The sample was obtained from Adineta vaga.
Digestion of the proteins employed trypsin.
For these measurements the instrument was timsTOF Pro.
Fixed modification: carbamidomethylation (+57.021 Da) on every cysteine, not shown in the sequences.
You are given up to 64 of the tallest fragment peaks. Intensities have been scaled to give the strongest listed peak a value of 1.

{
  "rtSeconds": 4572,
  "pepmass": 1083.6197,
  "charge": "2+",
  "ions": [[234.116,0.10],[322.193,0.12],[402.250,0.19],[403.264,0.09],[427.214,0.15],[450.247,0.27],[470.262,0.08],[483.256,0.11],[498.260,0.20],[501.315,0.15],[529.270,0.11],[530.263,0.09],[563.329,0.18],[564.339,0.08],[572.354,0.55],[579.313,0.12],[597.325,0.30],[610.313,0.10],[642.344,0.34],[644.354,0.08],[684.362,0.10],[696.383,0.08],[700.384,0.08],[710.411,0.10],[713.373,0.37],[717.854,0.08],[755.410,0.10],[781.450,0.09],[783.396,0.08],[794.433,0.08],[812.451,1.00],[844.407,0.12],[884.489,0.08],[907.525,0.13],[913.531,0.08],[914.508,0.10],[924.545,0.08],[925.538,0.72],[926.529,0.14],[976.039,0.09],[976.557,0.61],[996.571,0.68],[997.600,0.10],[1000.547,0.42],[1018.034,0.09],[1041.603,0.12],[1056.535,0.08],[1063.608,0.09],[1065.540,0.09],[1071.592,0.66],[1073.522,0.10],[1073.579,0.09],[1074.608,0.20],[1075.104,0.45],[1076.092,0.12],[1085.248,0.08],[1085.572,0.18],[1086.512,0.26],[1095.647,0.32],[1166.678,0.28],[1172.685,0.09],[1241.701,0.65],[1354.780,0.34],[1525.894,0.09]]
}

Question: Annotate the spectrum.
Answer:
y3 +LNR: 402.250
y4 +V: 501.315
y5 +A: 572.354
y8 +NNL: 913.531
y9 +S: 1000.547
y10 +A: 1071.592
y12 +AV: 1241.701
y13 +I: 1354.780
y19++: 976.039
b5: 529.270
b6 +L: 642.344
b7 +A: 713.373
b8 +V: 812.451
b9 +I: 925.538
b10 +A: 996.571
b11 +V: 1095.647
b12 +A: 1166.678
b8-H2O: 794.433
b9-H2O: 907.525
prec-H2O++: 1074.608
prec-NH3++: 1075.104
internal PTDLA: 498.260
internal PTDLAV: 597.325

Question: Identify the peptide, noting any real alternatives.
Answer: SKPTDLAVIAVASNNLAVLNR - 99%

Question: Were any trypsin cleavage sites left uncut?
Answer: Zero.

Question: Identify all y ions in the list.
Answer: y3, y4, y5, y8, y9, y10, y12, y13 and y19.

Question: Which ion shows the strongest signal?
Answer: Peak at m/z 812.451, assigned b8: the first 8 residues (SKPTDLAV), charge 1+.

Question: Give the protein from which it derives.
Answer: Signal recognition particle subunit SRP72 (EDS130_LOCUS15014, A0A814H1L2, Adineta ricciae), residues 259 to 279; it is shared, with other genes numbering 7.